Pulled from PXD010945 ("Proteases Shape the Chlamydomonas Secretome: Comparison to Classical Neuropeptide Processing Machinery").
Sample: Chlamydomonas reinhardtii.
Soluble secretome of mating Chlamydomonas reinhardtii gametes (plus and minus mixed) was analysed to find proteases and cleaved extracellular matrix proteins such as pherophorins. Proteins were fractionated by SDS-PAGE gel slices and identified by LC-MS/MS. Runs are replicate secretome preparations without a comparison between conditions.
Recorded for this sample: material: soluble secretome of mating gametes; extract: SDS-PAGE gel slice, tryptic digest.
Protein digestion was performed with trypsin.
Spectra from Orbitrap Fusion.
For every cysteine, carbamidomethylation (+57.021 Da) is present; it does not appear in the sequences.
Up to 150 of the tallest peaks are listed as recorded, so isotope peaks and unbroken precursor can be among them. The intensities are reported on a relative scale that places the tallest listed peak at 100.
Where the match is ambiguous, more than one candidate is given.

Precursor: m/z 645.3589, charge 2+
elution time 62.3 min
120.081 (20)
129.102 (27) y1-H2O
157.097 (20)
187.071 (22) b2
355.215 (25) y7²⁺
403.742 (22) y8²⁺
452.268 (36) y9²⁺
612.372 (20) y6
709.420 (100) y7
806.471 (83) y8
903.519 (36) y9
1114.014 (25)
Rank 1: EGLSPPPPPVTAK [90%]
Bonds covered: 5 of 12
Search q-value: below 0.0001
From protein: Thioredoxin domain-containing protein (CHLRE_14g624201v5, A0A2K3CY77)
Protein positions: 351-363
Organism: Chlamydomonas reinhardtii
Stretches of unproven order: E1-G2, L3-S4, P8-K13